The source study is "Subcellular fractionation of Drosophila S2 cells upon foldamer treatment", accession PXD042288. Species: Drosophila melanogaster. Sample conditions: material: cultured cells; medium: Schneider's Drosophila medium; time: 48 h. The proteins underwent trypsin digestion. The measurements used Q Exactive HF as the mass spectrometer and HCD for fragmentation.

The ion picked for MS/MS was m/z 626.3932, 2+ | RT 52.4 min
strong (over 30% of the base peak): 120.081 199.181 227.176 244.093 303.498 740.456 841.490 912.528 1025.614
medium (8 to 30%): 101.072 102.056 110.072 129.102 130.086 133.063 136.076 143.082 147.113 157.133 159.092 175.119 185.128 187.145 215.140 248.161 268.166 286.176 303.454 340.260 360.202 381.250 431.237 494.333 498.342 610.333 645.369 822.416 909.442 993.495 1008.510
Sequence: ILIATLPQNLR, probability 99%
Elemental formula: C57H102N16O15 | Calculated mass: 1250.7711 Da | Precursor error: +0.6 ppm | Bond coverage: 4 of 10 | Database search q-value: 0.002 | Protein match: Interleukin enhancer-binding factor 2 homolog (CG5641, Q9VG73) | Residues: 182-192
Assigned peaks:
101.072  imm Q
157.133  internal IA-28
175.119  y1
185.128  internal IA
187.145  internal TL-28
199.181  a2
215.140  internal TL
227.176  b2
268.166  internal IAT-18
286.176  internal IAT
340.260  b3
494.333  b5-18
610.333  y5-17
841.490  y7
912.528  y8
1025.614  y9